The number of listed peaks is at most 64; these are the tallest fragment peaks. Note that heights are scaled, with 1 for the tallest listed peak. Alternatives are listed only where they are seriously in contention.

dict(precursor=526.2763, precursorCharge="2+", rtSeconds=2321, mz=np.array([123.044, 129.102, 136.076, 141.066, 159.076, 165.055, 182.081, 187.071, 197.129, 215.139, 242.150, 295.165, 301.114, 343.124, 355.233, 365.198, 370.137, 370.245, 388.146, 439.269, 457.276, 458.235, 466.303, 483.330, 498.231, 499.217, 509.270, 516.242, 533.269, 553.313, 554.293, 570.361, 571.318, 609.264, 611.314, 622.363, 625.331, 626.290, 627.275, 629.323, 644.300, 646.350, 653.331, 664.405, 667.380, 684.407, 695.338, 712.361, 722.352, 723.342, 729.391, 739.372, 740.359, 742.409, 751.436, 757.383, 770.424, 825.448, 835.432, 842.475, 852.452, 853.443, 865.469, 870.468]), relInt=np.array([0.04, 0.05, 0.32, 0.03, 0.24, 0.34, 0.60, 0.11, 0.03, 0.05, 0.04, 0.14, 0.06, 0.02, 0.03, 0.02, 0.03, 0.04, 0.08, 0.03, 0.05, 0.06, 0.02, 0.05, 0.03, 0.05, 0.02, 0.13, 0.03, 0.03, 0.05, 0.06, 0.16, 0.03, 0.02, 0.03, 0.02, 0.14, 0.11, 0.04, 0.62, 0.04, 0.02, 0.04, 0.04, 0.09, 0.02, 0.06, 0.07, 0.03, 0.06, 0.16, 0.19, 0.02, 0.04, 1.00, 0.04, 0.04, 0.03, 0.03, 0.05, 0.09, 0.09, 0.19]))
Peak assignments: 182.081 y(1) +Y, 295.165 y(2) +L, 664.405 y(5) +KQL, 751.436 y(6) +S, 865.469 y(7) +N, 187.071 b(2) +DA, 301.114 b(3) +N, 388.146 b(4) +S, 516.242 b(5) +K, 644.300 b(6) +Q, 757.383 b(7) +L, 870.468 b(8) +L, 370.137 b(4)-H2O, 498.231 b(5)-H2O, 499.217 b(5)-NH3, 626.290 b(6)-H2O, 627.275 b(6)-NH3, 739.372 b(7)-H2O, 740.359 b(7)-NH3, 852.452 b(8)-H2O, 853.443 b(8)-NH3, 159.076 a(2), 729.391 a(7), 842.475 a(8), 242.150 int(QL), 355.233 int(QLL), 370.245 int(KQL), 457.276 int(SKQL), 458.235 int(NSKQ), 483.330 int(KQLL), 136.076 imm(Y)
Peptide: DANSKQLLY
Confidence: almost certain
Mods: none; Monoisotopic mass: 1050.5346 Da; Error: +3.3 ppm; Explained intensity: 75%; Cleavages seen: 7 of 8; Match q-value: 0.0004; From protein: FSD1-like protein (FSD1L, Q9BXM9); Residues: 466-474; Protein's organism: Homo sapiens; Order not fixed by the main ion series: D1-A2

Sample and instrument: The sample derives from Homo sapiens. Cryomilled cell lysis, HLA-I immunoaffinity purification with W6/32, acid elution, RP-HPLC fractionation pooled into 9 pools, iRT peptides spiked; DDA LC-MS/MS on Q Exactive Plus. Experimental condition: strain: C1R.B*35:01; material: B-lymphoblastoid cells; genotype: transfected with HLA-B*35:01; treatment: uninfected; extract: HLA class I peptides immunopurified with W6/32 antibody; fraction: pool 4. Keep in mind that nobody digested this sample with a protease before measuring it.